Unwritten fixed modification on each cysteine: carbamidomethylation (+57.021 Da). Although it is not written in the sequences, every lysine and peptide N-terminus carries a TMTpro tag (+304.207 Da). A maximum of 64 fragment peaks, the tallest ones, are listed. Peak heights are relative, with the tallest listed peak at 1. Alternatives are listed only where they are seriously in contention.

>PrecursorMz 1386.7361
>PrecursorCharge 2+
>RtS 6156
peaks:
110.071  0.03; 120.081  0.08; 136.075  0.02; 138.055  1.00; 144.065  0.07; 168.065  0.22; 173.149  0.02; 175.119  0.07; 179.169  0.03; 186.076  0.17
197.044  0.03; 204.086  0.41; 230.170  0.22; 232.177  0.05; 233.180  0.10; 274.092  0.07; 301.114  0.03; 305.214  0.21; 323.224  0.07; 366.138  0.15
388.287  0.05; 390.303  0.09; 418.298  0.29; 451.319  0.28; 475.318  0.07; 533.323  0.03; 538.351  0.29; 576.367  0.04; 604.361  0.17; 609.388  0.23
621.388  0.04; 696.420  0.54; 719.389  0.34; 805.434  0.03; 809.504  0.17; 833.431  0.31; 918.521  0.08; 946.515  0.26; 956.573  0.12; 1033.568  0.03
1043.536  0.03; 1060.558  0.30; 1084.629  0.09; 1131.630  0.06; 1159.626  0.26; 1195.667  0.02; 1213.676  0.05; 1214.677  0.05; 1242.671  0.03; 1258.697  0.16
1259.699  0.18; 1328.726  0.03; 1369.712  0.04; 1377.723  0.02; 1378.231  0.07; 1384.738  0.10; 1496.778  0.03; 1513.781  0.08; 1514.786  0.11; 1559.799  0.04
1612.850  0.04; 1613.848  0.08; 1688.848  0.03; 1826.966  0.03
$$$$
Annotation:
- 451.319: y1 +K
- 538.351: y2 +S
- 609.388: y3 +A
- 696.420: y4 +S
- 809.504: y5 +I
- 956.573: y6 +F
- 1084.629: y7 +Q
- 1213.676: y8 +E
- 1384.738: y10 +GN
- 1513.781: y11 +E
- 1612.850: y12 +V
- 418.298: b1 +L
- 475.318: b2 +G
- 604.361: b3 +E
- 719.389: b4 +D
- 833.431: b5 +N
- 946.515: b6 +I
- 1060.558: b7 +N
- 1159.626: b8 +V
- 1258.697: b9 +V
- 1195.667: y8-H2O
- 1043.536: b7-NH3
- 390.303: a1
- 576.367: a3
- 805.434: a5
- 918.521: a6
- 1131.630: a8
- 1377.723: precursor-NH3 2+
- 301.114: int(EGN)
- 120.081: imm F
- 305.214: intact tag
- 1214.677: y8 13C
- 1259.699: b9 13C
- 1378.231: precursor-NH3 2+ 13C
- 1514.786: y11 13C
- 1613.848: y12 13C
Match: LGEDNINVVEGNEQFISASK at M+1
Confidence: very likely
Modified residues: only the fixed ones; Monoisotopic mass: 2770.4634 Da; From protein: Serine protease 1 (PRSS1, P00760); Taxon: Bos taurus; Precursor neutral mass: 2771.458 Da (M+1 peak)

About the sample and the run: Species sampled: Homo sapiens. The protease here was trypsin. The fragmentation method was HCD, and the measurements were made on Orbitrap Exploris 480.